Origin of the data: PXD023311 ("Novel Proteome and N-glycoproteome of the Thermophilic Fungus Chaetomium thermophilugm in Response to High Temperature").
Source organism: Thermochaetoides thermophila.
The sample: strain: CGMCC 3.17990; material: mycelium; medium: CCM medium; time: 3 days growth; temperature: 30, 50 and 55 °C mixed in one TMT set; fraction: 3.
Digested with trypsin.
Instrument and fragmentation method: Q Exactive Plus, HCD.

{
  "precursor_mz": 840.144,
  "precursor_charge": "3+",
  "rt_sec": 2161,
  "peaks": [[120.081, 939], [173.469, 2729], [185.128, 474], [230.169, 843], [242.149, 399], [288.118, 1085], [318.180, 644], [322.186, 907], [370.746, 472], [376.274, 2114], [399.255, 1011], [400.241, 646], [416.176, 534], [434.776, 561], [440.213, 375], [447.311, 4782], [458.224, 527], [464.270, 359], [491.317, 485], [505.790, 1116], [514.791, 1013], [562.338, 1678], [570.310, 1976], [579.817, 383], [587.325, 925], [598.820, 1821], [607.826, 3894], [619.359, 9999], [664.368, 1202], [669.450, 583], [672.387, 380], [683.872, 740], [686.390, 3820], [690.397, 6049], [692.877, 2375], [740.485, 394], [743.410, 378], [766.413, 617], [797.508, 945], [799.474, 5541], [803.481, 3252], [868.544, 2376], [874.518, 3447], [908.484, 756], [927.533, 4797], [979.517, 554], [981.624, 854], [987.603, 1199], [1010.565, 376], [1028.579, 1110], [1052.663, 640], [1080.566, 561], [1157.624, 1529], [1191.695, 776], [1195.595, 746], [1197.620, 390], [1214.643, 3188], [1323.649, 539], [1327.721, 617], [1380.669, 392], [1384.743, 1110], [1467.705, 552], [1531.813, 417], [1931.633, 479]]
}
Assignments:
y1: 376.274
y2: 447.311
y3: 562.338
y4: 619.359
y5: 690.397
y6: 803.481
y7: 874.518
y8: 987.603
y10: 1191.695
b3: 587.325
b4: 686.390
b5: 799.474
b6: 927.533
b7: 1028.579
b8: 1157.624
b9: 1214.643
b10: 1327.721
b11: 1384.743
b12: 1531.813
y5-H2O: 672.387
b7-H2O: 1010.565
b9-NH3: 1197.620
int. LA: 185.128
int. IQ: 242.149
int. TEG: 288.118
int. LGF: 318.180
int. QTEG: 416.176
immonium F: 120.081
cleaved tag: 230.169
Potential peptides: {"[+229.1629]-DLEVIQTEGLGFLALAGDAK[+229.1629]": "near certain, 99%"}
Mods: a TMT 6/10/11-plex tag on the N-terminus and a TMT 6/10/11-plex tag on K20
Elemental formula: C108[13C]8H190N24[15N]2O35
Cleavages seen: 17 of 19
From protein: Nucleoporin NUP159 (NUP159, G0SBS8)
Location: 20-39
Organism: Chaetomium thermophilum
Order not fixed by the main ion series: D1-E3